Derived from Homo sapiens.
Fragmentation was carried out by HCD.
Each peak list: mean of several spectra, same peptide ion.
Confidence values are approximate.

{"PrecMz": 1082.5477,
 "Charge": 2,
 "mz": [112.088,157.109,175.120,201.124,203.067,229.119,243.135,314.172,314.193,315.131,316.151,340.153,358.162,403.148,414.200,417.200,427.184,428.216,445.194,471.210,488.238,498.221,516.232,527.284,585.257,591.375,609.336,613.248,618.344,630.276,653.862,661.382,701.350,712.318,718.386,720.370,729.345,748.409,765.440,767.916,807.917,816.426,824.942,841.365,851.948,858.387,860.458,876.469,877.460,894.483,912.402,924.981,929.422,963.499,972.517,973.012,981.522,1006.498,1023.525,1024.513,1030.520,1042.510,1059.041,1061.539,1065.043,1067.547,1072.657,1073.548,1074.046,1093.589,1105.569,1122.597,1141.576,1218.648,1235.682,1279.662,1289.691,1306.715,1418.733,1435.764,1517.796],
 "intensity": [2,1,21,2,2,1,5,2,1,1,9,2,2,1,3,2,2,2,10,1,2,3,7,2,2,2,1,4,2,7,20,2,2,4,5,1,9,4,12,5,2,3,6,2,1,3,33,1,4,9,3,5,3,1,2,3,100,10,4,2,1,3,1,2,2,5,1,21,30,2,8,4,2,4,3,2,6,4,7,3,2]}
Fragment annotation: 175.120 [y_1 +R], 591.375 [y_4 +FLR], 765.440 [y_6 +SS], 894.483 [y_7 +E], 1023.525 [y_8 +E], 1122.597 [y_9 +V], 1235.682 [y_10 +L], 618.344 [y_10^2], 1306.715 [y_11 +A], 653.862 [y_11^2], 1435.764 [y_12 +E], 718.386 [y_12^2], 767.916 [y_13^2 +V], 824.942 [y_14^2 +N], 860.458 [y_15^2 +A], 924.981 [y_16^2 +E], 981.522 [y_17^2 +L], 203.067 [b_2 +SD], 316.151 [b_3 +L], 445.194 [b_4 +E], 516.232 [b_5 +A], 630.276 [b_6 +N], 729.345 [b_7 +V], 858.387 [b_8 +E], 929.422 [b_9 +A], 1042.510 [b_10 +L], 1141.576 [b_11 +V], 157.109 [y_1-H2O], 314.193 [y_2-NH3], 661.382 [y_5-NH3], 748.409 [y_6-NH3], 876.469 [y_7-H2O], 877.460 [y_7-NH3], 1006.498 [y_8-NH3], 1105.569 [y_9-NH3], 1218.648 [y_10-NH3], 609.336 [y_10-H2O^2], 1289.691 [y_11-NH3], 1418.733 [y_12-NH3], 1517.796 [y_13-NH3], 816.426 [y_14-NH3^2], 851.948 [y_15-NH3^2], 972.517 [y_17-H2O^2], 973.012 [y_17-NH3^2], 1030.520 [y_18-NH3^2], 427.184 [b_4-H2O], 498.221 [b_5-H2O], 613.248 [b_6-NH3], 712.318 [b_7-NH3], 841.365 [b_8-NH3], 912.402 [b_9-NH3], 417.200 [a_4], 488.238 [a_5], 701.350 [a_7], 1073.548 [precursor-H2O^2], 1074.046 [precursor-NH3^2], 201.124 [int(DL-CO)], 229.119 [int(DL)], 243.135 [int(LE)], 314.172 [int(LEA)], 315.131 [int(EAN)], 340.153 [int(DLE-H2O)], 358.162 [int(DLE)], 414.200 [int(EANV)], 428.216 [int(LEAN)], 112.088 [immonium R-NH3], 1024.513 [y_8+i]
ID: SDLEANVEALVEESSFLRR (confident, 99%)
Chemical formula: C92H150N26O34; Calculated monoisotopic mass: 2163.0808 Da; Share of listed intensity explained: 95%; Cleavages seen: 14 of 18; Protein match: Keratin, type II cuticular Hb5 (KRT85, P78386); Species: Homo sapiens